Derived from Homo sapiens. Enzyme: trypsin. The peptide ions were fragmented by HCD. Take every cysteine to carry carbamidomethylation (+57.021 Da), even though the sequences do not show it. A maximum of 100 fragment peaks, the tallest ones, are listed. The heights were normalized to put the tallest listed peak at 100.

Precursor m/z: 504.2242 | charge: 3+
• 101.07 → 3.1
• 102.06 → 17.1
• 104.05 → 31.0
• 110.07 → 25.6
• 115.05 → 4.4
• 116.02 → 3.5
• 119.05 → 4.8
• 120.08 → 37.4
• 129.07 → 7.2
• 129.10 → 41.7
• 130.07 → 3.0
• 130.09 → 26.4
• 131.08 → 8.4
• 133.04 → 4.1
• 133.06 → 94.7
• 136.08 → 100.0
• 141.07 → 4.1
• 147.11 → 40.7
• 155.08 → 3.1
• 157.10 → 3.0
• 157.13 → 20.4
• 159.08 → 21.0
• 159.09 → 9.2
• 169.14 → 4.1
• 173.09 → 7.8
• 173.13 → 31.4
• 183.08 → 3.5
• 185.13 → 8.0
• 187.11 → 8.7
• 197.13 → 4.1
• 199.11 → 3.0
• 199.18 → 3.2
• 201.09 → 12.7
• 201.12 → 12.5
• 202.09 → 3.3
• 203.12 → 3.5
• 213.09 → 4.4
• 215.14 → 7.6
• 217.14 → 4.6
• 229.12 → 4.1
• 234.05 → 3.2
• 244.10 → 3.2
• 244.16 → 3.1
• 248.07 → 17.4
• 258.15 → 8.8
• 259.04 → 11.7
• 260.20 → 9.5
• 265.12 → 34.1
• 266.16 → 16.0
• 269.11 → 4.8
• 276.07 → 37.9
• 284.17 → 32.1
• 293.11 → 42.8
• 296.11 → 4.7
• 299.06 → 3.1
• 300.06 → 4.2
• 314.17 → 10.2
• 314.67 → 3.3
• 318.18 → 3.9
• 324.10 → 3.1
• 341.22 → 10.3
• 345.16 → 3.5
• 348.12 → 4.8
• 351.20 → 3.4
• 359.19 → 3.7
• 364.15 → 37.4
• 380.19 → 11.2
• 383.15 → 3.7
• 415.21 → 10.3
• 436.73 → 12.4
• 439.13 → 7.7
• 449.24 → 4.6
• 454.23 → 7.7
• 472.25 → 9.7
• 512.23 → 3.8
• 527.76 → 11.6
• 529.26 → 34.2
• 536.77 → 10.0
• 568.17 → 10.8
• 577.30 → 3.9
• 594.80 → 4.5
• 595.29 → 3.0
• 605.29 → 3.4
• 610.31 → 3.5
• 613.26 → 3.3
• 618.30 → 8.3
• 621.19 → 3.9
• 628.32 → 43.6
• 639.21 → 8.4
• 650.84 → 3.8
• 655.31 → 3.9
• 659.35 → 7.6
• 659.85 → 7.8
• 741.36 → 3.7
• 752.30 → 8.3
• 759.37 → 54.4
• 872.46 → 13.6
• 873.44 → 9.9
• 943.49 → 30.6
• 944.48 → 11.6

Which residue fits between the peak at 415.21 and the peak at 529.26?
The step is 114.05; asparagine (N) has residue mass 114.04 and matches it.

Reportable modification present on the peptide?
Nope.

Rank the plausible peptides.
DCYEALMVNMHK - near certain

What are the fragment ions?
102.06  imm E
104.05  imm M
110.07  imm H
129.10  y1-H2O
130.09  y1-NH3
133.04  imm C(cam)
136.08  imm Y
147.11  y1
157.13  internal AL-CO
173.09  internal EA-CO
183.08  internal EA-H2O
185.13  internal AL
201.09  internal EA
248.07  a2
265.12  internal YE-CO
266.16  y2-H2O
269.11  internal MH
276.07  b2
284.17  y2
293.11  internal YE
296.11  internal CY-CO
314.17  internal EAL
314.67  y5²⁺
324.10  internal CY
345.16  internal MVN
364.15  internal YEA
380.19  y6²⁺
383.15  internal NMH
415.21  y3
436.73  y7²⁺
439.13  b3
472.25  y8²⁺
512.23  y4-NH3
527.76  y9-H2O²⁺
529.26  y4
536.77  y9²⁺
568.17  b4
618.30  y10²⁺
621.19  b5-H2O
628.32  y5
639.21  b5
752.30  b6
759.37  y6
872.46  y7
943.49  y8

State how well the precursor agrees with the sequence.
Calculation gives m/z 504.2211, hence an error of +6.2 ppm.

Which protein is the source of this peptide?
Neurobeachin-like protein 1 (NBEAL1, Q6ZS30), residues 1715 to 1726.

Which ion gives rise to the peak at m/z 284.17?
m/z 284.17: y2, the last 2 residues (HK), charge 1+.